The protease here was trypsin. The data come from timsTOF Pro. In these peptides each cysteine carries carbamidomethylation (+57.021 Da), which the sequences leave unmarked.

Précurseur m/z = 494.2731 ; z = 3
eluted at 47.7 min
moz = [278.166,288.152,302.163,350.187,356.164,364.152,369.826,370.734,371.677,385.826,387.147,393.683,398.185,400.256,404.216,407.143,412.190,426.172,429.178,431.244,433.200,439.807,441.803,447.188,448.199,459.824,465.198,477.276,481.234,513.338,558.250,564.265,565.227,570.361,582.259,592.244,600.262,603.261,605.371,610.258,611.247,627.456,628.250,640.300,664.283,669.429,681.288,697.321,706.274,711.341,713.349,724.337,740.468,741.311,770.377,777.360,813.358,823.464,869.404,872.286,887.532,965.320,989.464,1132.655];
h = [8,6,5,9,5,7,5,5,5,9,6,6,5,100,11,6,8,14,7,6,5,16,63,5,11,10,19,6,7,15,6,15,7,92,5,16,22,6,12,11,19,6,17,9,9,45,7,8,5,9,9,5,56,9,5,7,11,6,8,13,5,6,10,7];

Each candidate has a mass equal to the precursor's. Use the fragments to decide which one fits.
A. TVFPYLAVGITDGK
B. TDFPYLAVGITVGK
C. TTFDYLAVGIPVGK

Option C: TTFDYLAVGIPVGK. Matched ions (b and y): 0 for A, 1 for B and 7 for C.

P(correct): 0.99
Fragment assignments:
m/z 400.256: y4
m/z 513.338: y5
m/z 570.361: y6
m/z 669.429: y7
m/z 740.468: y8
m/z 370.734: y8²⁺
m/z 465.198: b4
m/z 447.188: b4-H2O
m/z 610.258: b5-H2O
m/z 364.152: internal-TFD